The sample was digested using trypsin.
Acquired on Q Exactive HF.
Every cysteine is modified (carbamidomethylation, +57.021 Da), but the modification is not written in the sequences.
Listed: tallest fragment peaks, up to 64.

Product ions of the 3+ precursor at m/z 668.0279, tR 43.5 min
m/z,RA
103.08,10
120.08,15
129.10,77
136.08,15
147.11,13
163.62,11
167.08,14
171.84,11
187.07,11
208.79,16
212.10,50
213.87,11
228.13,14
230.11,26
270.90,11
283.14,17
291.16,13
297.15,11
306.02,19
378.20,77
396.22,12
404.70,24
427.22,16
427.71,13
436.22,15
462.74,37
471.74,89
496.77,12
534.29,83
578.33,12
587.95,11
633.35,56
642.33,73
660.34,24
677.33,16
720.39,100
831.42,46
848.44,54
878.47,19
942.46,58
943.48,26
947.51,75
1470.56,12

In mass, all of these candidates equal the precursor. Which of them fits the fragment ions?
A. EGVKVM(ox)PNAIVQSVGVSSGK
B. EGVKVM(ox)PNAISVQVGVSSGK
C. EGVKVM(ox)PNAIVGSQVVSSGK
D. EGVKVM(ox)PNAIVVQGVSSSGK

EGVKVM(ox)PNAIVQSVGVSSGK, labeled A. Matched b and y ions by option: 13 for A, 11 for B, 11 for C and 10 for D.

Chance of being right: 99%
Annotation:
y(8): 720.39
b(9) 2+: 471.74
y(6): 534.29
y(4): 378.20
y(1)-H2O: 129.10
y(10): 947.51
b(6)-H2O: 642.33
b(9): 942.46
y(7): 633.35
y(9): 848.44
internal PN: 212.10
y(9)-NH3: 831.42
b(9)-H2O 2+: 462.74
b(6): 660.34
b(9)-CH4SO: 878.47
internal PNA: 283.14
b(8)-H2O 2+: 427.22
b(8) 2+: 436.22
internal VQ: 228.13
y(3): 291.16
b(8)-NH3 2+: 427.71
y(1): 147.11
b(4)-H2O: 396.22
b(2): 187.07